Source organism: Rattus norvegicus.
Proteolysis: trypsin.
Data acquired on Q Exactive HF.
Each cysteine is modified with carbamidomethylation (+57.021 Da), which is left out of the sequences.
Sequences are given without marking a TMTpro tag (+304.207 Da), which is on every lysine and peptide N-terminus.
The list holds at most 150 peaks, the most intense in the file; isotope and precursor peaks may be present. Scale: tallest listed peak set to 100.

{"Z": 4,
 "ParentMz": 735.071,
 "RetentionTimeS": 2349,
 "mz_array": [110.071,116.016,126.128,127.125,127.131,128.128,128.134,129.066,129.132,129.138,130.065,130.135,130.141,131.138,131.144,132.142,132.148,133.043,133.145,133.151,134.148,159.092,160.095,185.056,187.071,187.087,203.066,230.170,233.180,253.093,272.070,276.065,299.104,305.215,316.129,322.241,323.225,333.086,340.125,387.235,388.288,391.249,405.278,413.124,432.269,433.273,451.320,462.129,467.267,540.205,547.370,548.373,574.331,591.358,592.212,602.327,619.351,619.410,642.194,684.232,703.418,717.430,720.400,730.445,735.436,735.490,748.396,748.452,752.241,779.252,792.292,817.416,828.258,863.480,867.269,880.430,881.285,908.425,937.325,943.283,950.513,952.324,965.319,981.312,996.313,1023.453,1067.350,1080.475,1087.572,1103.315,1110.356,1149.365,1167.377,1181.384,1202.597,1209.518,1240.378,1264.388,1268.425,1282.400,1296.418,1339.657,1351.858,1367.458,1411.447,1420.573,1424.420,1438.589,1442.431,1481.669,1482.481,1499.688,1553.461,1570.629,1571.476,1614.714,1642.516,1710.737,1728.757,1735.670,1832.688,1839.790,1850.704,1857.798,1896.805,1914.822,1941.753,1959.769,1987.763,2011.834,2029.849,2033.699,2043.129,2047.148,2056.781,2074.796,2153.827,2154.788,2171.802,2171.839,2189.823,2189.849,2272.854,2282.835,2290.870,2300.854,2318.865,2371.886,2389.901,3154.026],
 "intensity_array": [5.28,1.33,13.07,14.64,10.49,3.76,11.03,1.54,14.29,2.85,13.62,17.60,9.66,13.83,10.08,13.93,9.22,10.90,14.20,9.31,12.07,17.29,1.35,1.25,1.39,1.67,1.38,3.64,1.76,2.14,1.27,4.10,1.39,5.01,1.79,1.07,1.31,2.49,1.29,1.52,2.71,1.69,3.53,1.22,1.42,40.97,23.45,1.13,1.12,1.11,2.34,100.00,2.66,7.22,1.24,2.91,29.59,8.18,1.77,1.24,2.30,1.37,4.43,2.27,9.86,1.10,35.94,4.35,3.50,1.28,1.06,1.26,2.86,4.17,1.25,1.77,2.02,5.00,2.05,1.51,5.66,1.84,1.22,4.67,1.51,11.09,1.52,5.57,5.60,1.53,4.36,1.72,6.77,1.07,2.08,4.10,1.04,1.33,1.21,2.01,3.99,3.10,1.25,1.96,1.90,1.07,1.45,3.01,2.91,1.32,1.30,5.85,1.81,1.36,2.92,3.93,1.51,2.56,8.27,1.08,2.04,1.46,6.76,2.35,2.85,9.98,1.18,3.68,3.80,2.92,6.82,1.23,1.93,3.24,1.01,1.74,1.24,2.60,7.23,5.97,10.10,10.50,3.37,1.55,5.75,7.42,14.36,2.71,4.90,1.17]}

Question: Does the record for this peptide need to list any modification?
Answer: No, there is none to report.

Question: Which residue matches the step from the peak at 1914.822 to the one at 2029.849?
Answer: Gap of 115.027 observed, consistent with residue mass 115.027 for aspartate (D).

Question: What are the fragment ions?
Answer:
  451.32 y1 +K
  548.37 y2 +P
  619.41 y3 +A
  748.45 y4 +E
  863.48 y5 +D
  950.51 y6 +S
  1087.57 y7 +H
  1202.60 y8 +D
  1339.66 y9 +H
  1499.69 y10 +C
  1614.71 y11 +D
  1728.76 y12 +N
  1857.80 y13 +E
  1914.82 y14 +G
  2029.85 y15 +D
  433.27 b1 +Q
  619.35 b2 +W
  748.40 b3 +E
  908.43 b4 +C
  1023.45 b5 +D
  1080.48 b6 +G
  1209.52 b7 +E
  1438.59 b9 +ND
  1735.67 b11 +CH
  1850.70 b12 +D
  1987.76 b13 +H
  2074.80 b14 +S
  2189.82 b15 +D
  2318.87 b16 +E
  2389.90 b17 +A
  730.45 y4-18
  1481.67 y10-18
  1710.74 y12-18
  1839.79 y13-18
  1896.81 y14-18
  2011.83 y15-18
  602.33 b2-17
  1420.57 b9-18
  1832.69 b12-18
  2056.78 b14-18
  2171.80 b15-18
  2300.85 b16-18
  2371.89 b17-18
  405.28 a1
  591.36 a2
  720.40 a3
  880.43 a4
  1959.77 a13
  2290.87 a16
  185.06 SD-18 internal
  187.07 GE internal
  203.07 SD internal
  253.09 HD internal
  276.07 CD internal
  316.13 WE internal
  333.09 CDG internal
  340.13 DHS internal
  413.12 DCH internal
  462.13 ECDG internal
  110.07 imm H
  133.04 imm C(cam)
  159.09 imm W
  305.22 intact tag
  126.13 reporter ion
  127.13 reporter ion
  127.13 reporter ion
  128.13 reporter ion
  128.13 reporter ion
  129.13 reporter ion
  129.14 reporter ion
  130.14 reporter ion
  130.14 reporter ion
  131.14 reporter ion
  131.14 reporter ion
  132.14 reporter ion
  132.15 reporter ion
  133.15 reporter ion
  133.15 reporter ion
  134.15 reporter ion
  160.10 imm W M+1

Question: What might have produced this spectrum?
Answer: QWECDGENDCHDHSDEAPK
Est. probability: 0.99

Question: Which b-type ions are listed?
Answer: b1, b2, b3, b4, b5, b6, b7, b9, b11, b12, b13, b14, b15, b16 and b17.